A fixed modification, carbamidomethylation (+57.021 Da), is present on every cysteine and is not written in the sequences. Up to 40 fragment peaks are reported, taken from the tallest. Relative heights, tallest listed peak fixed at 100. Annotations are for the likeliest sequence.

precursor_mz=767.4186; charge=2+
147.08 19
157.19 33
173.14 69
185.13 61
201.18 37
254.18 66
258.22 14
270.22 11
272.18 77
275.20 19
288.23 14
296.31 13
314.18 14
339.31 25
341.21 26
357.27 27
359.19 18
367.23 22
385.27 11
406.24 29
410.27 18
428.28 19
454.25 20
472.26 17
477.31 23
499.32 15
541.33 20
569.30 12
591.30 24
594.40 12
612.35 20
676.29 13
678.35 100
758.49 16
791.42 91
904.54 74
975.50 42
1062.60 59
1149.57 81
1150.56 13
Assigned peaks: 147.08 -> y1; 275.20 -> y2; 406.24 -> y3; 477.31 -> y4; 591.30 -> y5; 678.35 -> y6; 791.42 -> y7; 904.54 -> y8; 975.50 -> y9; 1062.60 -> y10; 1149.57 -> y11; 185.13 -> b2; 272.18 -> b3; 385.27 -> b4; 472.26 -> b5; 258.22 -> y2-17; 254.18 -> b3-18; 367.23 -> b4-18; 454.25 -> b5-18; 541.33 -> b6-18; 612.35 -> b7-18; 157.19 -> a2; 357.27 -> a4; 758.49 -> prec-18^2+; 1150.56 -> y11 isotope
Ranking:
1. LASLSSALLSNAMQK, confident, 99%
Modified residues: none; Elemental formula: C65H116N18O22S; Precursor error: -0.4 ppm; Intensity explained: 76%; Backbone bonds with an ion: 13 of 14; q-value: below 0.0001; Observed mass: 1532.823 Da; Order not fixed by the main ion series: L1-A2

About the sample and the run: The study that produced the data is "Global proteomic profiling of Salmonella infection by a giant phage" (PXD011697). Experimental condition: organism: Salmonella enterica serovar Typhimurium; material: cells; medium: M9CA medium with glucose. The protein sample was treated with trypsin for digestion. Tandem mass spectra were obtained on Orbitrap Fusion Lumos. Expect fragment mass errors of up to 0.5 m/z.